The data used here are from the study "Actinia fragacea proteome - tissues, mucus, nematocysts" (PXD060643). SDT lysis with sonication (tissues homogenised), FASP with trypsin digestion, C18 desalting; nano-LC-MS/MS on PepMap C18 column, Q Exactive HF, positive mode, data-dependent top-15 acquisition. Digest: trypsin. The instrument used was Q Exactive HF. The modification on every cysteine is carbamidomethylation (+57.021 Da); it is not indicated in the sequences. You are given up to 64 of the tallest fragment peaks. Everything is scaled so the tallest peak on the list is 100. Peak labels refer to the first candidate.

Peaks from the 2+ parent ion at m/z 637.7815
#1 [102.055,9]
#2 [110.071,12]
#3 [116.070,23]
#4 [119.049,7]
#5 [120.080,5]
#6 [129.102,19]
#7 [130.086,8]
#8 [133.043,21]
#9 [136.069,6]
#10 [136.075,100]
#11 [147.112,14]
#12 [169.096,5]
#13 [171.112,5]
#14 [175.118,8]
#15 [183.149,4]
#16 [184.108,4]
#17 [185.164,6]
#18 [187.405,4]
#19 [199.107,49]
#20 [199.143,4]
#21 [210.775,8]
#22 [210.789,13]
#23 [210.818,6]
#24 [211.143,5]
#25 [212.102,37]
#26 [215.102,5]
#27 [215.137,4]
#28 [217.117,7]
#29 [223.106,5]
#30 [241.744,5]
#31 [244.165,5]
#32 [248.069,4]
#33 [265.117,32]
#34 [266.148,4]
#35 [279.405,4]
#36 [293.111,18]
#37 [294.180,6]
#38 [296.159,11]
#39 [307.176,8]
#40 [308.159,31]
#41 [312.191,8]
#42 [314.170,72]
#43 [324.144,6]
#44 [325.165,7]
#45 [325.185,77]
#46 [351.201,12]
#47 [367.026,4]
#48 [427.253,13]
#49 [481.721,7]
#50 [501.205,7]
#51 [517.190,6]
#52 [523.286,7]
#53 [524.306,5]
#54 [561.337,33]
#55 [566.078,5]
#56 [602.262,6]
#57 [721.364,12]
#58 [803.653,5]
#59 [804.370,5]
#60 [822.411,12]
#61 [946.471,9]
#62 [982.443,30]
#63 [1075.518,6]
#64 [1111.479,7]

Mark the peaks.
mz,ion
147.112,y1 +K
294.180,y2 +F
351.201,y3 +G
561.337,y5 +PI
721.364,y6 +C
822.411,y7 +T
982.443,y8 +C
1111.479,y9 +E
293.111,b2 +YE
129.102,y1-H2O
130.086,y1-NH3
265.117,a2
102.055,immonium E
120.080,immonium F
133.043,immonium C(cam)
136.075,immonium Y

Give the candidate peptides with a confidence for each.
1. YECTCPIGFK (99%)